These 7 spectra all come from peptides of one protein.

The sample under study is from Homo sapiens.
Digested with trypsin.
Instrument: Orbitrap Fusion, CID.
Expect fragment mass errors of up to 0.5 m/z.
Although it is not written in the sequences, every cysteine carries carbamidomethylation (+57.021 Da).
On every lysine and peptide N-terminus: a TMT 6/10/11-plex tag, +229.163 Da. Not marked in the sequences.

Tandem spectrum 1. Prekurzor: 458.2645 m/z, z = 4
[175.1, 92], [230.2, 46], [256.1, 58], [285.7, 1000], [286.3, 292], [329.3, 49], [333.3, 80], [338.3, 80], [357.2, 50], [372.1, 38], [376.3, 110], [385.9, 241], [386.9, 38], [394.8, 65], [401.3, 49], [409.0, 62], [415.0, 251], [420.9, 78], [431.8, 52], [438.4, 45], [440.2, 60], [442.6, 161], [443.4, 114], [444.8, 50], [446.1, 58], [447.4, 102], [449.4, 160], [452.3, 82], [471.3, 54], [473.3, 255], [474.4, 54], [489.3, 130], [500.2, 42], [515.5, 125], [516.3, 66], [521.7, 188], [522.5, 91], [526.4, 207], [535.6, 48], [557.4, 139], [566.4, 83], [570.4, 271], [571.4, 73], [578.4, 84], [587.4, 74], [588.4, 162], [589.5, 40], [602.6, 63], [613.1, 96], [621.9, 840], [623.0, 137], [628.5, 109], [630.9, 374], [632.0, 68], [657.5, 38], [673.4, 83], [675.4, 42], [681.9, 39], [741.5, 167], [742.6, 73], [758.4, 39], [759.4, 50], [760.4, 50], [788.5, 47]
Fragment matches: 376.3: y1, 473.3: y2, 570.4: y3, 285.7: y3^2, 521.7: y7^2, 578.4: y8^2, 621.9: y9^2, 489.3: b3, 588.4: b4, 675.4: b5, 788.5: b6, 394.8: b6^2, 452.3: b7^2, 566.4: b9^2, 630.9: b10^2, 613.1: y9-H2O^2, 741.5: y12-H2O^2, 471.3: b3-H2O, 385.9: b6-H2O^2, 557.4: b9-H2O^2, 474.4: y2 13C, 571.4: y3 13C, 589.5: b4 13C
Potential peptides: {"TASVSINQTEPPK": "99%"}

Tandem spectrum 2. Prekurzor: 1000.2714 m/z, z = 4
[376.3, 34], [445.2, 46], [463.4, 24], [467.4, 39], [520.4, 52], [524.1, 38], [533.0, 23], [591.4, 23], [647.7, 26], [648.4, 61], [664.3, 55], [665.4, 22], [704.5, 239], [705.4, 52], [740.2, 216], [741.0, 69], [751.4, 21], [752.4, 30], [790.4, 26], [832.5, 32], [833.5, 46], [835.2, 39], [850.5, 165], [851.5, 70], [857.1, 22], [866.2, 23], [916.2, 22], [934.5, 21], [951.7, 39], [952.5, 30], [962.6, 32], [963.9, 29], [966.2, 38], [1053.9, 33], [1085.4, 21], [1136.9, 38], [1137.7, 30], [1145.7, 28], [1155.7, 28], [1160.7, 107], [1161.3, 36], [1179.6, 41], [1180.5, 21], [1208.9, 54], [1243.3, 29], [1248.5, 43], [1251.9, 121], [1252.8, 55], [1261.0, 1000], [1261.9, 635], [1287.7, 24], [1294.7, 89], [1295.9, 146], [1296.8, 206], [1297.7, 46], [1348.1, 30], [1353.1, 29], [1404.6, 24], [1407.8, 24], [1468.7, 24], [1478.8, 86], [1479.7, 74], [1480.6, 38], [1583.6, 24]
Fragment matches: 376.3: y1, 463.4: y2, 520.4: y3, 591.4: y4, 648.4: y5, 833.5: y7, 962.6: y8, 752.4: y13^2, 1261.0: y22^2, 1295.9: y23^2, 664.3: b4, 751.4: b5, 850.5: b6, 951.7: b7, 1179.6: b9, 1294.7: b10, 1407.8: b11, 704.5: b11^2, 1478.8: b12, 740.2: b12^2, 1145.7: y20-H2O^2, 1251.9: y22-H2O^2, 832.5: b6-H2O, 665.4: b4 13C, 851.5: b6 13C, 952.5: b7 13C, 1180.5: b9 13C, 1479.7: b12 13C
Potential peptides: {"TEGFSVTLDDLAPDTTYLVQVQALTQEGQGAGSK": "99%"}

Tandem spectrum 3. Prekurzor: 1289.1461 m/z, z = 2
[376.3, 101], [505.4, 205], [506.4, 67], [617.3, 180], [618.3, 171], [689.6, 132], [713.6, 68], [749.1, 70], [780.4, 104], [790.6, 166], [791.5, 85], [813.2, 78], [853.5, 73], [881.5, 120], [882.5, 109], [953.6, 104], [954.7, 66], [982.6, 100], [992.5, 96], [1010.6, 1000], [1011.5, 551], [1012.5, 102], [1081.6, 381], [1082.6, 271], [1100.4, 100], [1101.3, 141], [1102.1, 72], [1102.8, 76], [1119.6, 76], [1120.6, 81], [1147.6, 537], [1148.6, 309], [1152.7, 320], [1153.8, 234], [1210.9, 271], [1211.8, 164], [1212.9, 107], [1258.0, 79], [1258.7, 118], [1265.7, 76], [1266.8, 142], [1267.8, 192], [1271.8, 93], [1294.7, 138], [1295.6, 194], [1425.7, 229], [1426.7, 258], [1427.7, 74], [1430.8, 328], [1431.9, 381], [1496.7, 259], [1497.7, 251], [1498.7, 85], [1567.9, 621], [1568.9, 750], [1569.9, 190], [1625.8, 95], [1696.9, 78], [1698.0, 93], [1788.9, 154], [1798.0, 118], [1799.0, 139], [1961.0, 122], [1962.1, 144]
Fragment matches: 376.3: y1, 505.4: y2, 689.6: y4, 790.6: y5, 953.6: y6, 1081.6: y8, 1152.7: y9, 1430.8: y11, 1567.9: y12, 1696.9: y13, 1798.0: y14, 1961.0: y15, 617.3: b3, 780.4: b4, 881.5: b5, 1147.6: b7, 1294.7: b8, 1425.7: b9, 713.6: b9^2, 1496.7: b10, 749.1: b10^2, 1265.7: y10-H2O, 992.5: b6-H2O, 853.5: a5, 982.6: a6, 1119.6: a7, 1010.6: b6 or y7, 1266.8: y10-NH3 or a8, 506.4: y2 13C, 791.5: y5 13C, 954.7: y6 13C, 1082.6: y8 13C, 1148.6: b7 13C, 1153.8: y9 13C, 1497.7: b10 13C, 1568.9: y12 13C, 1698.0: y13 13C, 1799.0: y14 13C, 1962.1: y15 13C
Potential peptides: {"MQQYTEHFMAAGYTAIEK": "99%"}

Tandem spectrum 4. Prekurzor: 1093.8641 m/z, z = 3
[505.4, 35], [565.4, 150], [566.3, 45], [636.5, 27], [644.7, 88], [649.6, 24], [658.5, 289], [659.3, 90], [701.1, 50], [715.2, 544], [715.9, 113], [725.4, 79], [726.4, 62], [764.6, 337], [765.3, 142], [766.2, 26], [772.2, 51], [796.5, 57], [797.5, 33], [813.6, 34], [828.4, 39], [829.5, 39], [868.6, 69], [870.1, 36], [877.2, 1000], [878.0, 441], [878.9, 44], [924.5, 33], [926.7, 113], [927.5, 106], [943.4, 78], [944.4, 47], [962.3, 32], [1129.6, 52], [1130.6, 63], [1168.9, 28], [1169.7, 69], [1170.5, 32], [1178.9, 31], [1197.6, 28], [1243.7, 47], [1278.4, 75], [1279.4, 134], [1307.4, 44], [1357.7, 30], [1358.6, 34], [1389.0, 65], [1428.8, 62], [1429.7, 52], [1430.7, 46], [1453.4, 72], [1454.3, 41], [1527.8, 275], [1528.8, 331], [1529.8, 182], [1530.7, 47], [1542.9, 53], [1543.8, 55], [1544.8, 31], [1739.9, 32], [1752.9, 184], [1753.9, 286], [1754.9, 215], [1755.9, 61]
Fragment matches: 505.4: y2, 725.4: y4, 796.5: y5, 924.5: y6, 1197.6: y8, 1357.7: y9, 1542.9: y11, 1752.9: y13, 877.2: y13^2, 926.7: y14^2, 943.4: b6, 1129.6: b8, 565.4: b8^2, 658.5: b9^2, 1428.8: b10, 715.2: b10^2, 1527.8: b11, 764.6: b11^2, 797.5: y5 13C, 944.4: b6 13C, 1429.7: b10 13C, 1543.8: y11 13C
Potential peptides: {"MHCAVDGEWLVPIGQCLCQAGYEK": "99%"}

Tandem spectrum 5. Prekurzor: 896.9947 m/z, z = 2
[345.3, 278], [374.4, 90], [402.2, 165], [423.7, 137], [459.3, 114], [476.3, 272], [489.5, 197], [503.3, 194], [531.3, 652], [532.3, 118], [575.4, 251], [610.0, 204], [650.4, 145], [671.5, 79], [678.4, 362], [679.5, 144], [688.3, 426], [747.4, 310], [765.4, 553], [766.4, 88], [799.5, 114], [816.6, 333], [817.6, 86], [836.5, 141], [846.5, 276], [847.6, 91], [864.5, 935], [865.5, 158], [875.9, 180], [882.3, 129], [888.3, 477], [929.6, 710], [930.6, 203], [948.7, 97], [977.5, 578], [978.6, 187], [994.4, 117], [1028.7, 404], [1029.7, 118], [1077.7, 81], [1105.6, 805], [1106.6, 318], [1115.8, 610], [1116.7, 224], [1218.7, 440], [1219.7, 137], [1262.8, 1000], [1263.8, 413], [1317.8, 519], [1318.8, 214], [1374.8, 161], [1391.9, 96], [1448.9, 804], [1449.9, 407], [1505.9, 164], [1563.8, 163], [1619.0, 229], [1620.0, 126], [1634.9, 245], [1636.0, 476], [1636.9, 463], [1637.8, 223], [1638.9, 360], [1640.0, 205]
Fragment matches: 476.3: y4, 575.4: y5, 688.3: y6, 816.6: y7, 929.6: y8, 1028.7: y9, 1115.8: y10, 1262.8: y11, 1391.9: y12, 1448.9: y13, 345.3: b1, 402.2: b2, 531.3: b3, 678.4: b4, 765.4: b5, 864.5: b6, 977.5: b7, 1105.6: b8, 1218.7: b9, 1317.8: b10, 1374.8: b11, 1505.9: b12, 1619.0: b13, 459.3: y4-NH3, 671.5: y6-NH3, 799.5: y7-NH3, 747.4: b5-H2O, 846.5: b6-H2O, 374.4: a2, 503.3: a3, 650.4: a4, 836.5: a6, 888.3: p-H2O^2, 532.3: b3 13C, 679.5: b4 13C, 766.4: b5 13C, 817.6: y7 13C, 847.6: b6-H2O 13C, 865.5: b6 13C, 930.6: y8 13C, 978.6: b7 13C, 1029.7: y9 13C, 1106.6: b8 13C, 1116.7: y10 13C, 1219.7: b9 13C, 1263.8: y11 13C, 1318.8: b10 13C, 1449.9: y13 13C, 1620.0: b13 13C
Potential peptides: {"DGEFSVLQLVGMLR": "99%"}

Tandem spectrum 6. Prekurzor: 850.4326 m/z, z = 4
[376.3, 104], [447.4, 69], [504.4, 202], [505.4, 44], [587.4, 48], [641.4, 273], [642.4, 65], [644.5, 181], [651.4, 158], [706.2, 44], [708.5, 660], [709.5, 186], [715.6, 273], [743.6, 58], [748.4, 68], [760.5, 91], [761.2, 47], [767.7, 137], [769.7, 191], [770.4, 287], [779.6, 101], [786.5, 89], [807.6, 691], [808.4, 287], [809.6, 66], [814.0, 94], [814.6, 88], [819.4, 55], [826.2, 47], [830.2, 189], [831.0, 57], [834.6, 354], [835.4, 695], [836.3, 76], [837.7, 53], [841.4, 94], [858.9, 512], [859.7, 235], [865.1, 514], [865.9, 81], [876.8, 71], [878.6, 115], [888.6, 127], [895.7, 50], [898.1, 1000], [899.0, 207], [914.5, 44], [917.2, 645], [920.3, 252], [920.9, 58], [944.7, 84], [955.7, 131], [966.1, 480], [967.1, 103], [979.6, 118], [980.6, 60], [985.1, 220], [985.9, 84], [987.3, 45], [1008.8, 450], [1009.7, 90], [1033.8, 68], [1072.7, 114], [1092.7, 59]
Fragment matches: 376.3: y1, 447.4: y2, 504.4: y3, 651.4: y4, 708.5: y5, 807.6: y6, 878.6: y7, 979.6: y8, 1092.7: y9, 835.4: y21^3, 641.4: b4, 779.6: b12^2, 876.8: b14^2, 955.7: b16^2, 1072.7: b18^2, 865.1: b22^3, 898.1: b23^3, 917.2: b24^3, 966.1: b25^3, 1008.8: b27^3, 920.3: b15^2 or y24^3, 505.4: y3 13C, 642.4: b4 13C, 709.5: y5 13C, 808.4: y6 13C, 980.6: y8 13C
Potential peptides: {"APQDPASM(ox)PCTRPPSAPHYLTAVGM(ox)GAK": "99%"}

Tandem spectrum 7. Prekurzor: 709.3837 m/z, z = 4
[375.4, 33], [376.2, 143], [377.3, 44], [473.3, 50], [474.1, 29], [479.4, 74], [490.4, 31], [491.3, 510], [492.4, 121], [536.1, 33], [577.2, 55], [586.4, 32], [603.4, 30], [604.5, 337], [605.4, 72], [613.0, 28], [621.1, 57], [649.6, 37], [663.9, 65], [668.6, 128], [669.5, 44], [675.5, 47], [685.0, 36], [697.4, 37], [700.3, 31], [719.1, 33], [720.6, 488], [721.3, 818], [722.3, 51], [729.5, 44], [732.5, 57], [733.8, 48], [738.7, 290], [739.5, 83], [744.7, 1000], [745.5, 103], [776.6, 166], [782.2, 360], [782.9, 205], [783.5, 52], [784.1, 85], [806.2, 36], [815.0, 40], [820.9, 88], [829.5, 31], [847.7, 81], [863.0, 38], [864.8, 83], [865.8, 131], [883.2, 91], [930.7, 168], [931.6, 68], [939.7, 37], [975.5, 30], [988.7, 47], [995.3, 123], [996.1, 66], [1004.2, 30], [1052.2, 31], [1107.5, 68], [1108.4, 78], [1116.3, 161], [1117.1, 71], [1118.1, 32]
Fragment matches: 376.2: y1, 491.3: y2, 604.5: y3, 675.5: y4, 975.5: y7, 847.7: b3, 668.6: b7^2, 783.5: b9^2, 864.8: b10^2, 930.7: b11^2, 995.3: b12^2, 1052.2: b13^2, 1116.3: b15^2, 473.3: y2-H2O, 586.4: y3-H2O, 377.3: y1 13C, 492.4: y2 13C, 605.4: y3 13C
Potential peptides: {"YKPMMIITEYMENGALDK": "99%"}

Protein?
Ephrin type-A receptor 2 (EPHA2, P29317).

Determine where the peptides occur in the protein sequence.
MHCAVDGEWLVPIGQCLCQAGYEK (245-268), APQDPASMPCTRPPSAPHYLTAVGMGAK (316-343), TASVSINQTEPPK (429-441), TEGFSVTLDDLAPDTTYLVQVQALTQEGQGAGSK (487-520), YKPMMIITEYMENGALDK (685-702), DGEFSVLQLVGMLR (708-721), MQQYTEHFMAAGYTAIEK (918-935).

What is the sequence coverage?
The covered part amounts to 149 of 976 residues (15%).